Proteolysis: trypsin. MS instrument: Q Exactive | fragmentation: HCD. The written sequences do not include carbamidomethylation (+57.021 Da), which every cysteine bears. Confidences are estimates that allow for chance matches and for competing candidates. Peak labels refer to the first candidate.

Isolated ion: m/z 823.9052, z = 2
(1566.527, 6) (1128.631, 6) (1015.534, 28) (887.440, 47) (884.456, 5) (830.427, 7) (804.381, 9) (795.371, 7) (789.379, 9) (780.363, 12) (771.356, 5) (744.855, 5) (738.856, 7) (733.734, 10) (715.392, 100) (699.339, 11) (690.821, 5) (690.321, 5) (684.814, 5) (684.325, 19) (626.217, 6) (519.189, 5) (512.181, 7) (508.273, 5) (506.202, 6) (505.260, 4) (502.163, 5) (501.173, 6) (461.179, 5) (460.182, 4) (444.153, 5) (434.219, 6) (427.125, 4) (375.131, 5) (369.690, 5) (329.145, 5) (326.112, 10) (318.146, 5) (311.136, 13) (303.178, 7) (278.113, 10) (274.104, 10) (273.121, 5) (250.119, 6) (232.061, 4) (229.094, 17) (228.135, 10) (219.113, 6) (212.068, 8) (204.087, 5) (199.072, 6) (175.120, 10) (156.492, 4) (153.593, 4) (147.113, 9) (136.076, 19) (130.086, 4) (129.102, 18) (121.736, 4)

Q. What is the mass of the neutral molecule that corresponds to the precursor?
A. The expression (m/z − 1.00728) × 2 evaluates to 1645.796 Da.

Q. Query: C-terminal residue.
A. Arginine, written R.

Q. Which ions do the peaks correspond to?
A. 175.120 (y1 +R); 303.178 (y2 +Q); 434.219 (y3 +M); 505.260 (y4 +A); 715.392 (y6 +PL); 830.427 (y7 +D); 887.440 (y8 +G); 1015.534 (y9 +K); 508.273 (y9++); 1128.631 (y10 +L); 274.104 (b3 +ESG); 519.189 (b5 +MN); 199.072 (b2-H2O); 501.173 (b5-H2O); 502.163 (b5-NH3); 228.135 (int. NL)

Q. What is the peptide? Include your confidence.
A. ESGMNLKGDPLAMQR
Estimated probability: 0.99
Could also be: none close

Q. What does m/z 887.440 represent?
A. The identity of the m/z 887.440 peak is y8: the last 8 residues (GDPLAMQR), charge 1+.

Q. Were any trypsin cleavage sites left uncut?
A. The peptide has 1, after K7.

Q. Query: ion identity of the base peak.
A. The annotation at m/z 715.392 is y6, which stands for the last 6 residues (PLAMQR), charge 1+.